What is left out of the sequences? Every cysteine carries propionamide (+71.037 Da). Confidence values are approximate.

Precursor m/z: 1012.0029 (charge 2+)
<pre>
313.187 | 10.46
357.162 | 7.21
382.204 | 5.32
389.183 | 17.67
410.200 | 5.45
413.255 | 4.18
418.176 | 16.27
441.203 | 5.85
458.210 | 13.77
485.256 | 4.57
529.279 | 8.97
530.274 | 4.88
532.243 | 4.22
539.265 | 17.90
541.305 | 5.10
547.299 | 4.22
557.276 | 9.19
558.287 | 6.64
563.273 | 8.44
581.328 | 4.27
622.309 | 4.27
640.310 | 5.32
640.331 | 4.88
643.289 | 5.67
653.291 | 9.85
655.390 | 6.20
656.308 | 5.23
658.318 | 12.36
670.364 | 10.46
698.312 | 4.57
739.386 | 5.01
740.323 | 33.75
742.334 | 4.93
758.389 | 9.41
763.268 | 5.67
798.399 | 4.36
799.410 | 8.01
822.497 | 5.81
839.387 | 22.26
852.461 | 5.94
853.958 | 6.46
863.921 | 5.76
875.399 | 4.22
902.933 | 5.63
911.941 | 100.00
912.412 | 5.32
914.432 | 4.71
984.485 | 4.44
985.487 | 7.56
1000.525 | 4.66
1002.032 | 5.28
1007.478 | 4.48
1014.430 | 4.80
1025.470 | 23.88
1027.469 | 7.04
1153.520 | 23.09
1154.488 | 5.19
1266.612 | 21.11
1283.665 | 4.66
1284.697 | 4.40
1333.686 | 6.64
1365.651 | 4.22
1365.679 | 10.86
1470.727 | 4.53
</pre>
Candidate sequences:
* TVPAGMTVIQWVSDFSER (prob. 99%)
Formula: C90H139N23O28S | Calculated mass: 2021.9881 Da | Share of listed intensity explained: 58% | Taxon: Homo sapiens | Cleavage: one end was not made by the enzyme
Annotation:
y5: 653.291
y6: 740.323
y7: 839.387
y8: 1025.470
y9: 1153.520
y10: 1266.612
y11: 1365.679
y16++: 911.941
b6: 557.276
b7: 658.318
b12: 1283.665
y16-H2O++: 902.933
b6-H2O: 539.265
b7-H2O: 640.310
b8-H2O: 739.386
b9-H2O: 852.461
a6: 529.279
int PAGM: 357.162
int GMTV: 389.183
int PAGMT: 458.210

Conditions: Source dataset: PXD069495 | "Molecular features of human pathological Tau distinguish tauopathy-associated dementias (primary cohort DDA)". The sample comes from Homo sapiens. Sample conditions: material: cerebral cortex; clinical group: chronic traumatic encephalopathy; extract: sarkosyl-insoluble fraction. The digest was prepared with trypsin. Spectra were acquired on timsTOF Pro.